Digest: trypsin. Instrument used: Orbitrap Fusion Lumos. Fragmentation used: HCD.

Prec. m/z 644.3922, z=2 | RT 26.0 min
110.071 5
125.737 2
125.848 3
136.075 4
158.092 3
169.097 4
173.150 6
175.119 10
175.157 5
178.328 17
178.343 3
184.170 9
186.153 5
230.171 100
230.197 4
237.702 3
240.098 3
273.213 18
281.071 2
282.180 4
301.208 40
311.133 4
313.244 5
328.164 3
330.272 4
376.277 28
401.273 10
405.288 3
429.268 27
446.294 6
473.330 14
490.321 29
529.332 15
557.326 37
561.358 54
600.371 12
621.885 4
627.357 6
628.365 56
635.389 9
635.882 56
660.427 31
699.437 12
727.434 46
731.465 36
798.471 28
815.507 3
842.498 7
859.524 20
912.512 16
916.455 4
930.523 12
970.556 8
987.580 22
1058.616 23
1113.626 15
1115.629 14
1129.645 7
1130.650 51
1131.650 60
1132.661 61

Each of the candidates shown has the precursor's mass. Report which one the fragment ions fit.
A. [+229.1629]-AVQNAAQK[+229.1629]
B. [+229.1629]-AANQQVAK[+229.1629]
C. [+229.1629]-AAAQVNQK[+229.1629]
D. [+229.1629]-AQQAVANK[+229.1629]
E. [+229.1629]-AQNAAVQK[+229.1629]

The answer is [+229.1629]-AQQAVANK[+229.1629], option D. Series b and y, matched ions: 4 for A, 4 for B, 4 for C, 14 for D and 6 for E.

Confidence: 99%
What each peak is: [(230.171, "whole tag"), (273.213, "a1"), (301.208, "b1"), (328.164, "int. QQA"), (376.277, "y1"), (401.273, "a2"), (429.268, "b2"), (490.321, "y2"), (529.332, "a3"), (557.326, "b3"), (561.358, "y3"), (600.371, "a4"), (628.365, "b4"), (635.389, "precursor-H2O++"), (635.882, "precursor-NH3++"), (660.427, "y4"), (699.437, "a5"), (727.434, "b5"), (731.465, "y5"), (798.471, "b6"), (842.498, "y6-NH3"), (859.524, "y6"), (912.512, "b7"), (970.556, "y7-NH3"), (987.580, "y7")]